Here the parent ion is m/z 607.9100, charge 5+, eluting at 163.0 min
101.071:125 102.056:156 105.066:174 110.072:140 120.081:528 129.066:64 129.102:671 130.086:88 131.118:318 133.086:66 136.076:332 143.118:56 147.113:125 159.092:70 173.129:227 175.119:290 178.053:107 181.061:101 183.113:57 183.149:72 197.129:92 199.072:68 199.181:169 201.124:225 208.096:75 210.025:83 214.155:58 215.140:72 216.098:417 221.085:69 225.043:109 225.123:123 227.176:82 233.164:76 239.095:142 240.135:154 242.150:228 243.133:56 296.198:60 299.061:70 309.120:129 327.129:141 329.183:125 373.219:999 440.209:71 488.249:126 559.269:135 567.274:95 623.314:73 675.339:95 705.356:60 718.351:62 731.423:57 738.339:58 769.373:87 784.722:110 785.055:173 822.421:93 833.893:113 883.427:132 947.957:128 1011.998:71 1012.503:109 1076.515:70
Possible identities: {"LQSQ(deam)LLSLEKEVEEYKNFRPDDPTR": "favoured, 75%", "LQSQLLSLEKEVEEYKNFRPDDPTR via the M+1 peak": "outside chance, 20%"}
The 1 Da shift has two readings: isotope or deamidation.
Peak labels for the leading candidate:
* 373.219 = y3
* 120.081 = immonium F
* 216.098 = int(QS)
* 136.076 = immonium Y
* 175.119 = y1
* 242.150 = b2
* 173.129 = int(LS-CO)
* 201.124 = int(LS)
* 785.055 = y19^3+i
* 199.181 = int(LL-CO)
* 102.056 = immonium E
* 559.269 = y9^2
* 883.427 = y14^2
* 947.957 = y15^2
* 488.249 = y4
* 329.183 = b3
* 101.071 = immonium Q
* 225.123 = b2-NH3
* 833.893 = y13^2
* 784.722 = y19^3
* 1012.503 = y16^2+i
* 822.421 = y20^3
* 769.373 = y12^2
* 227.176 = int(LL)
* 623.314 = y10^2
* 215.140 = int(Q(deam)L-CO)
* 440.209 = b4-H2O
* 1011.998 = y16^2
* 1076.515 = y17^2
* 214.155 = a2
* 183.113 = int(LS-H2O)
* 243.133 = int(Q(deam)L)

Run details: The specimen is from Homo sapiens. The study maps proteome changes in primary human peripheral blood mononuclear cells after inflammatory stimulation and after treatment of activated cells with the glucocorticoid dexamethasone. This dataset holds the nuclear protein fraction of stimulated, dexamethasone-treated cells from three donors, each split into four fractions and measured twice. Sample details: material: peripheral blood mononuclear cells; treatment: inflammatory stimulation plus dexamethasone; extract: nuclear proteins; method: Q Exactive LC-MS/MS. The protein sample was treated with trypsin for digestion. Fragmentation | HCD.